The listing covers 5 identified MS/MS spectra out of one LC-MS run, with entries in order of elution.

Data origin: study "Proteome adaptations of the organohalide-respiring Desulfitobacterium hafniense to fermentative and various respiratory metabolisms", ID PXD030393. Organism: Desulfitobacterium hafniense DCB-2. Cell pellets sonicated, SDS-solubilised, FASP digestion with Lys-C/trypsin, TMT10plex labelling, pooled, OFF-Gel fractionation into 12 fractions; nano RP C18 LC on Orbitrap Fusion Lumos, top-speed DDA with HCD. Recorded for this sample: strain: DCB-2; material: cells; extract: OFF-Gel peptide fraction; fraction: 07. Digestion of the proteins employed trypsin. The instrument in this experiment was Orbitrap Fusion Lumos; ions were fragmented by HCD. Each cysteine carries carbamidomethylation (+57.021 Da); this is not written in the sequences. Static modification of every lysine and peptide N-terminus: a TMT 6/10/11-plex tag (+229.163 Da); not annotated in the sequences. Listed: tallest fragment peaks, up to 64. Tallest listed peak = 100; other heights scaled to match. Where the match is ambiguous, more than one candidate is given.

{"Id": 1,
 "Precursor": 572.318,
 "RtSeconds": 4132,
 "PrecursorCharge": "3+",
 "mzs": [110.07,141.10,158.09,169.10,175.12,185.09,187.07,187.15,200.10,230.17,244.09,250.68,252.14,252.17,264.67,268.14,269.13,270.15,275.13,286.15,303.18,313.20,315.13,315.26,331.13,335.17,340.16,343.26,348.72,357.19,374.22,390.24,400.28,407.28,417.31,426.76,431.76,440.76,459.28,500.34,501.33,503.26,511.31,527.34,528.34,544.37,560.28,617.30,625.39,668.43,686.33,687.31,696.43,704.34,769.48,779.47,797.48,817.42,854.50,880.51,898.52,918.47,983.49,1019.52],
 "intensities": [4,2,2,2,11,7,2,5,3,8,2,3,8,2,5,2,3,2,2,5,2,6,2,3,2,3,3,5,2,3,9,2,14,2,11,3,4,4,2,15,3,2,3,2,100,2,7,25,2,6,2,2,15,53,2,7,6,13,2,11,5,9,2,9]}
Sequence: LGQPATTLSGGEAQR (secure, 99%)
Annotation:
ion	m/z
internal-PA-28	141.10
y1-17	158.09
internal-PA	169.10
y1	175.12
internal-GE	187.07
internal-AQ	200.10
cleaved tag	230.17
internal-GGE	244.09
y4(2+)	252.14
internal-PAT	270.15
y2-17	286.15
y2	303.18
internal-GGEA	315.13
a1	315.26
internal-SGGE	331.13
b1	343.26
y3-17	357.19
y3	374.22
b2	400.28
a3	500.34
y4	503.26
b3-17	511.31
b3	528.34
y5	560.28
y6	617.30
b4	625.39
a5	668.43
y7-18	686.33
y7-17	687.31
b5	696.43
y7	704.34
a6	769.48
b6-18	779.47
b6	797.48
y8	817.42
b7-18	880.51
b7	898.52
y9	918.47
y10	1019.52

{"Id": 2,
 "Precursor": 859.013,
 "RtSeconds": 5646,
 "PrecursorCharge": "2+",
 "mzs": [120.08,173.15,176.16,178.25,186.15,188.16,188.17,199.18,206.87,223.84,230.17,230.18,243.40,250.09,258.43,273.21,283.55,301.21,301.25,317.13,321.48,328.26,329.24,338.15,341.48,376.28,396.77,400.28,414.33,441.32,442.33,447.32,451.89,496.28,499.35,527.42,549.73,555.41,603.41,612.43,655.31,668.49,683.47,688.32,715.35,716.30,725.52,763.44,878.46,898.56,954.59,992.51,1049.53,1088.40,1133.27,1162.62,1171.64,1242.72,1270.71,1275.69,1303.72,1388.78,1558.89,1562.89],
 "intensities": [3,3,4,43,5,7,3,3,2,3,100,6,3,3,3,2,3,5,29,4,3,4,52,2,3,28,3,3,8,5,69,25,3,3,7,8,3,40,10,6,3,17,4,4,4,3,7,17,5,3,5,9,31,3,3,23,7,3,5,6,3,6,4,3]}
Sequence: VLIIGGGDCGVAK (secure, 99%)
Annotation:
ion	m/z
cleaved tag	230.17
a1	301.25
internal-CGV	317.13
b1	329.24
y1	376.28
a2	414.33
b2	442.33
y2	447.32
a3	527.42
b3	555.41
y4	603.41
b4	668.49
b5	725.52
y5	763.44
y6	878.46
b8	954.59
y8	992.51
y9	1049.53
y10	1162.62
b10	1171.64
a11	1242.72
b11	1270.71
y11	1275.69
y12	1388.78

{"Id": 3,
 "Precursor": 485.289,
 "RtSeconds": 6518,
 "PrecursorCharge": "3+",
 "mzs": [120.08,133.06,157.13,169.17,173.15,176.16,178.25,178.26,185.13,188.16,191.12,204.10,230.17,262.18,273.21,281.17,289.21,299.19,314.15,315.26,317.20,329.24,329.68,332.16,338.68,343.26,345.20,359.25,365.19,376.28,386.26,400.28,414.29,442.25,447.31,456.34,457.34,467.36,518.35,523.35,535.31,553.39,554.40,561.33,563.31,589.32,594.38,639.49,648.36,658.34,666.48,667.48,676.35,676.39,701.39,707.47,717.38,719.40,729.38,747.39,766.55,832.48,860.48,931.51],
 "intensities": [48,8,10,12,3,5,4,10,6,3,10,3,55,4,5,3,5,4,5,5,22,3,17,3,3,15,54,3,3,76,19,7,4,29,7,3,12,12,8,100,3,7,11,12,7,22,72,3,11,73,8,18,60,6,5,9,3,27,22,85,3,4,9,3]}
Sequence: DPFSALAFK (secure, 99%)
Annotation:
ion	m/z
imm F	120.08
internal-AL-28	157.13
internal-AL	185.13
cleaved tag	230.17
y2(2+)	262.18
internal-PFS-18	314.15
a1	317.20
internal-PFS	332.16
b1	345.20
y1-17	359.25
y1	376.28
b2	442.25
y2	523.35
a3	561.33
b3	589.32
y3	594.38
a4	648.36
b4-18	658.34
b4	676.35
y4	707.47
a5	719.40
b5-18	729.38
b5	747.39
a6	832.48
b6	860.48
b7	931.51

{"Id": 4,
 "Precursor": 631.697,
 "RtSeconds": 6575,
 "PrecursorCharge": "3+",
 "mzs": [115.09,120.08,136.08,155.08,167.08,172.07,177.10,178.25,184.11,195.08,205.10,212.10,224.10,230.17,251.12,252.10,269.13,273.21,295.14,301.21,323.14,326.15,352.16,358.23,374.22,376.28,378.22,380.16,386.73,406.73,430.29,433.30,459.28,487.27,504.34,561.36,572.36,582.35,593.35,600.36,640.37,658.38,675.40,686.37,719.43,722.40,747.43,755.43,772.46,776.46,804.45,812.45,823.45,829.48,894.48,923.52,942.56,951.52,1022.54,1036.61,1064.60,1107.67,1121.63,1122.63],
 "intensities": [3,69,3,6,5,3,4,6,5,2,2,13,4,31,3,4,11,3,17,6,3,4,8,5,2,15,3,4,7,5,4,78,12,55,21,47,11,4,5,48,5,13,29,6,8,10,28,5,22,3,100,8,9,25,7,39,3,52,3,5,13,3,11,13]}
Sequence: AGEIFGFLGPNGAGK (secure, 99%)
Annotation:
ion	m/z
imm F	120.08
internal-GP	155.08
internal-NG	172.07
internal-FG-28	177.10
internal-PN-28	184.11
internal-FG	205.10
internal-PN	212.10
cleaved tag	230.17
internal-GPN	269.13
a1	273.21
b1	301.21
internal-GPNG	326.15
b2	358.23
y1	376.28
y6-17(2+)	378.22
y6(2+)	386.73
y7-17(2+)	406.73
y2	433.30
a3	459.28
b3	487.27
y3	504.34
y4	561.36
a4	572.36
b4-18	582.35
b4	600.36
y5-17	658.38
y5	675.40
a5	719.43
b5	747.43
y6-17	755.43
y6	772.46
a6	776.46
b6	804.45
y7-17	812.45
y7	829.48
a7	923.52
y8	942.56
b7	951.52
a8	1036.61
b8	1064.60
b9	1121.63
b9 M+1	1122.63

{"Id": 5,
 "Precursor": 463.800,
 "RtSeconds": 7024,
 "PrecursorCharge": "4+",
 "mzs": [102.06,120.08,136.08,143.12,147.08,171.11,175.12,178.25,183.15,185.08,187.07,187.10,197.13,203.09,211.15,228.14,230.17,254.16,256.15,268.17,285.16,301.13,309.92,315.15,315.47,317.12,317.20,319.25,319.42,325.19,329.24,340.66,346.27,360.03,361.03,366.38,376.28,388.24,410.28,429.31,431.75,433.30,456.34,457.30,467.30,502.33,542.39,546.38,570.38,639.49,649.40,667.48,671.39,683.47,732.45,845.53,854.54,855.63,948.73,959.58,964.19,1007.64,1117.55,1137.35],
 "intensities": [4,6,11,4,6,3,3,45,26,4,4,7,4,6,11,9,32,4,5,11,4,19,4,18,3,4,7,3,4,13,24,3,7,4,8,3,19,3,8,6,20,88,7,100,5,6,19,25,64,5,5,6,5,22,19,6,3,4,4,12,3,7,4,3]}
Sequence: VQIIPLGGLGEIGK (secure, 99%)
Annotation:
ion	m/z
imm E	102.06
internal-LG-28	143.12
internal-LG	171.11
internal-IP-28	183.15
internal-GE	187.07
internal-IP	211.15
internal-LGG	228.14
cleaved tag	230.17
internal-PLG	268.17
internal-GGLG	285.16
internal-PLGG	325.19
b1	329.24
y1	376.28
a2	429.31
y2	433.30
b2	457.30
a3	542.39
y3	546.38
b3	570.38
b4	683.47
y5	732.45
y6	845.53
y8	959.58
b8	1007.64